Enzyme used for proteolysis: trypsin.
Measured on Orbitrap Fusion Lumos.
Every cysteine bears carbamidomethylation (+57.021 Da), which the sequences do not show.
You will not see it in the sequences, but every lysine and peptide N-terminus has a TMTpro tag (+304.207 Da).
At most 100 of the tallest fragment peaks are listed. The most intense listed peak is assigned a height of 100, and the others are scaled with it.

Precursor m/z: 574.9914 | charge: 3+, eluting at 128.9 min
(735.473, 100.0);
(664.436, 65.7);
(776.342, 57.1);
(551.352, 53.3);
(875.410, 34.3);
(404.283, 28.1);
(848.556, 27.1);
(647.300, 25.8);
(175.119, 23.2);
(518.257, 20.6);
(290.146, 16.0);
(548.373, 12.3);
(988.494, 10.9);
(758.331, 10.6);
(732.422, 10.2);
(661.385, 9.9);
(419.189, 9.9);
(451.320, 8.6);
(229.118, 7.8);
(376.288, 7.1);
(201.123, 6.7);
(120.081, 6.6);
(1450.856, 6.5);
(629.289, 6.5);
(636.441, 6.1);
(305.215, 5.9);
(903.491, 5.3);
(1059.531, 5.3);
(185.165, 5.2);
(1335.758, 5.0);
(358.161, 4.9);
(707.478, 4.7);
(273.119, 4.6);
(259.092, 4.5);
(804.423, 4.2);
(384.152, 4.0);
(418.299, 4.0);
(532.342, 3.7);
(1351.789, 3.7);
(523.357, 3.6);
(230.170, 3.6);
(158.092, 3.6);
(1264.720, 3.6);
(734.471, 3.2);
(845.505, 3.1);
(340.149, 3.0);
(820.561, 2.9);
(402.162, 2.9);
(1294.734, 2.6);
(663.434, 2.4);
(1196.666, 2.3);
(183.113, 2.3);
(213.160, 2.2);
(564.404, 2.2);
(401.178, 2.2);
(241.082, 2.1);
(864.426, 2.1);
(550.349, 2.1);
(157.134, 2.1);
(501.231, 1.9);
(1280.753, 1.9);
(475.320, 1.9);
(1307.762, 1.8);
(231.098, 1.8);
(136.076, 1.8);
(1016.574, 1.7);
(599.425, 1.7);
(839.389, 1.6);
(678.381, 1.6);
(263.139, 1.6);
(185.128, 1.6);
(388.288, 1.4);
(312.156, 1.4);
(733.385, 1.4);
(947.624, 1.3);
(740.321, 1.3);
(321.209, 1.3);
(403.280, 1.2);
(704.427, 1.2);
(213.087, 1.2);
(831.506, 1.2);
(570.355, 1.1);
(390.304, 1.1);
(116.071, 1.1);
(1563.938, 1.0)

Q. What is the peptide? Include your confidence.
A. VFLALVEEVEDR
ID confidence: 99%
Other contenders: none in contention

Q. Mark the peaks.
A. imm F = 120.08; internal LA-CO = 157.13; y1-NH3 = 158.09; y1 = 175.12; internal LA = 185.13; internal LV-CO = 185.17; internal VE-CO = 201.12; internal LV = 213.16; internal VE = 229.12; internal EE-CO = 231.10; internal EE-H2O = 241.08; internal EE = 259.09; y2-NH3 = 273.12; y2 = 290.15; intact tag = 305.22; internal VEE-H2O = 340.15; internal VEE = 358.16; a1 = 376.29; y3-H2O = 401.18; y3-NH3 = 402.16; b1 = 404.28; y3 = 419.19; y4-NH3 = 501.23; y4 = 518.26; a2 = 523.36; b2 = 551.35; y5-H2O = 629.29; a3 = 636.44; y5 = 647.30; b3 = 664.44; a4 = 707.48; b4 = 735.47; y6-H2O = 758.33; y6 = 776.34; a5 = 820.56; b5 = 848.56; y7 = 875.41; b6 = 947.62; y8 = 988.49; y9 = 1059.53

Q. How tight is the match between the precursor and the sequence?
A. Calc. m/z 574.9914, error 0.0 ppm.

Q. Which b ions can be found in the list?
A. b1, b2, b3, b4, b5 and b6.

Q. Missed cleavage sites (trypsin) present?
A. Count: 0.